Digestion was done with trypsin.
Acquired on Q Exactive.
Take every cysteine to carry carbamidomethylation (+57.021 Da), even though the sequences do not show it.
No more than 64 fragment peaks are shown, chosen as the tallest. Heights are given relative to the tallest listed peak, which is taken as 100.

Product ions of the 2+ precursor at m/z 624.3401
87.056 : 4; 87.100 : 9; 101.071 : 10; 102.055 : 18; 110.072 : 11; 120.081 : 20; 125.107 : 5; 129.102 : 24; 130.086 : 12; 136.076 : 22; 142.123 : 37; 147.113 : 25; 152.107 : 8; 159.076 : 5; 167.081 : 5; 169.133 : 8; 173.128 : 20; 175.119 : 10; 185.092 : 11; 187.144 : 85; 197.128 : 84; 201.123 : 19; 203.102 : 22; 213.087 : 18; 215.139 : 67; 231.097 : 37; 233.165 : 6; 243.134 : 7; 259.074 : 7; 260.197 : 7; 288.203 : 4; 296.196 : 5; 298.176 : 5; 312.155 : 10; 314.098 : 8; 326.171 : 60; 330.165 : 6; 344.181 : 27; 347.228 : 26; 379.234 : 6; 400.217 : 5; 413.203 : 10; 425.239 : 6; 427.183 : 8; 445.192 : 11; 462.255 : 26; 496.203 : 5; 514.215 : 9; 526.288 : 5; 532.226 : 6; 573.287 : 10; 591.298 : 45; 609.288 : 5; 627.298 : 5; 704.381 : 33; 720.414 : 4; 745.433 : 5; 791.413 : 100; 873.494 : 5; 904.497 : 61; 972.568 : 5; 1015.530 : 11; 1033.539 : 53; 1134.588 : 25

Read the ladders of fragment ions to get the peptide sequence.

The precursor's neutral mass is 1246.666 Da, given m/z 624.3401 and charge 2+.

y ladder (C-terminus first), start = water + proton (19.018):
y1 147.113: +128.095 = K
y2 260.197: +113.084 = L/I
y3 347.228: +87.031 = S
y4 462.255: +115.027 = D
y5 591.298: +129.043 = E
y6 704.381: +113.083 = L/I
y7 791.413: +87.032 = S
y8 904.497: +113.084 = L/I
y9 1033.539: +129.042 = E
y10 1134.588: +101.049 = T
Final y -> MH+: 113.08 = L/I

From the N-terminus, the b series, with one proton (1.007) as its origin:
b2 215.139: +214.132 = a gap that may be L/I + T (this step gives no order)
b3 344.181: +129.042 = E

This spectrum was matched to ITELSIEDSIK, which has a computed mass of 1246.666 Da. Telling L from I takes more than these masses.

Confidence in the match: 99%
Ion assignments: 102.055: imm E; 129.102: y1-H2O; 130.086: y1-NH3; 147.113: y1; 173.128: int(LS-CO); 187.144: a2; 197.128: b2-H2O; 201.123: int(LS); 203.102: int(TE-CO); 213.087: int(TE-H2O); 215.139: b2; 231.097: int(TE); 243.134: int(EL); 260.197: y2; 312.155: int(ELS-H2O); 326.171: b3-H2O; 330.165: int(ELS); 344.181: b3; 347.228: y3; 445.192: int(SIED); 462.255: y4; 526.288: b5-H2O; 573.287: y5-H2O; 591.298: y5; 704.381: y6; 791.413: y7; 904.497: y8; 1015.530: y9-H2O; 1033.539: y9; 1134.588: y10